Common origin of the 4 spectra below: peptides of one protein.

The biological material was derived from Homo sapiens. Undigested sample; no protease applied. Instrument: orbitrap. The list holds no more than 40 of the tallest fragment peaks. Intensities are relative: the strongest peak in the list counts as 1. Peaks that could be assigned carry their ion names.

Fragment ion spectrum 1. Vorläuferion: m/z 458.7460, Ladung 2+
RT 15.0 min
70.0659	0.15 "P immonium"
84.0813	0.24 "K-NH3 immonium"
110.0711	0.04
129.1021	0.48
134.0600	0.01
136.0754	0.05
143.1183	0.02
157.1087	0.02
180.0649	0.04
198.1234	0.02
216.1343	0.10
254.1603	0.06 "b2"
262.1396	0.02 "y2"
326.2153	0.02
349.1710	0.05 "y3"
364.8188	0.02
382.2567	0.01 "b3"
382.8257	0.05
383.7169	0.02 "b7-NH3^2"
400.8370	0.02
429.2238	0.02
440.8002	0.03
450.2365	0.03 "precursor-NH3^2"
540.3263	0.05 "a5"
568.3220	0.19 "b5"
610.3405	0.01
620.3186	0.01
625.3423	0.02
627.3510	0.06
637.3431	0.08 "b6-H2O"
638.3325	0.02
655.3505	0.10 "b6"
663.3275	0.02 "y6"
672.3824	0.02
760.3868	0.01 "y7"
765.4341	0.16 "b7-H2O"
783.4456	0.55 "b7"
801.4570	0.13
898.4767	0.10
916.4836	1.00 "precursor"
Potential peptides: {"RPKGESKD": "firm"}

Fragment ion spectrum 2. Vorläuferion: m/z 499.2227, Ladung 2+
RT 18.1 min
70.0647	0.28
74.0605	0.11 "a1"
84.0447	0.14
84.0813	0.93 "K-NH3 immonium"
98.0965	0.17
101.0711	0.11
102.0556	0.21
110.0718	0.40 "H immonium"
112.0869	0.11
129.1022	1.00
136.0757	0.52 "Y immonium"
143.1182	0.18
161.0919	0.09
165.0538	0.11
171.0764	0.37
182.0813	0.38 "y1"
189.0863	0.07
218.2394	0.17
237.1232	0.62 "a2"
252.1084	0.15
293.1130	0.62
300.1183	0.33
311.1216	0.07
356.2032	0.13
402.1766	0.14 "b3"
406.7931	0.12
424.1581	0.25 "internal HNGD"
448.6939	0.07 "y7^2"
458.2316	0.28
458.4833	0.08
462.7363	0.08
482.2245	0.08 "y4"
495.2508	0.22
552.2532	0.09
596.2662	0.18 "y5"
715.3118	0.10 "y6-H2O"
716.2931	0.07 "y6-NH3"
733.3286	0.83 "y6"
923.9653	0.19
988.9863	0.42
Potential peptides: {"TYHNGDKY": "firm"}

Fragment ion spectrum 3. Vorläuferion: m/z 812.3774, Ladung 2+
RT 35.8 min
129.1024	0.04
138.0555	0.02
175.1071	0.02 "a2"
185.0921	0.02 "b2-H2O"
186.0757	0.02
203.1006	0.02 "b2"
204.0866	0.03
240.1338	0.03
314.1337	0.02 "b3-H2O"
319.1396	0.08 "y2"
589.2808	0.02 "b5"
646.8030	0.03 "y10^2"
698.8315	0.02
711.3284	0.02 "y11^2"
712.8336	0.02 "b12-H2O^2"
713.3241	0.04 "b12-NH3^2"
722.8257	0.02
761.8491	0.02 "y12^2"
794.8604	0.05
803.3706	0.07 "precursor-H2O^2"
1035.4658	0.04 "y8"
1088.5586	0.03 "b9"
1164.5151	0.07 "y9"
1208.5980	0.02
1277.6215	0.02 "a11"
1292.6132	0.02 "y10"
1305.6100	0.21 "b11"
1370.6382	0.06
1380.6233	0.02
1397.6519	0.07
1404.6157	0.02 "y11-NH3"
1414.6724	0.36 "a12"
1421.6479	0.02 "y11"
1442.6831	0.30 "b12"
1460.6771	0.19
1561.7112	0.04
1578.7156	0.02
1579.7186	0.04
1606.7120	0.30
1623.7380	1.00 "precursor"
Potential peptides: {"TTEKELRTECNHY": "firm"}

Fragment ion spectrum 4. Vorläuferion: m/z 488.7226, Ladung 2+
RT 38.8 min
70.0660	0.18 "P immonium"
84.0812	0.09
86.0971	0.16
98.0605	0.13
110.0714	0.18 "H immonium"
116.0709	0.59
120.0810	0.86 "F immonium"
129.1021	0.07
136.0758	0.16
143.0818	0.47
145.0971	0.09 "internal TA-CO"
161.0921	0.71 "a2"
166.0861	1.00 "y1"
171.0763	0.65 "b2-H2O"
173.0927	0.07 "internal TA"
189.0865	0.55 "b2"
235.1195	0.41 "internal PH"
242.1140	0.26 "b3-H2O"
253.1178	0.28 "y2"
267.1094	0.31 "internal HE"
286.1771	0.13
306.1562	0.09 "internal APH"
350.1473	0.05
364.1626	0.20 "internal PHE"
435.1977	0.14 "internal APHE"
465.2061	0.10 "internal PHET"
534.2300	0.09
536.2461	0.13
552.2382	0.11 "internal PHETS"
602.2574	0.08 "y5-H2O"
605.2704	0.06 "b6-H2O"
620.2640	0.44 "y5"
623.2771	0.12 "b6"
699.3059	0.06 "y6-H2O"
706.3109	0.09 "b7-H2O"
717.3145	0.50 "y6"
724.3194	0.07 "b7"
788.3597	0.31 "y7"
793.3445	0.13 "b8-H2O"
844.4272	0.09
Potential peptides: {"STAPHETSF": "firm"}

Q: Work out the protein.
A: DNA damage-binding protein 1 (DDB1, Q16531).

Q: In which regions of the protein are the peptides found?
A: RPKGESKD (68-75), TYHNGDKY (238-245), STAPHETSF (774-782), TTEKELRTECNHY (894-906).

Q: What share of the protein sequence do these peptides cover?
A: Together they cover 38 out of 1140 residues (3%).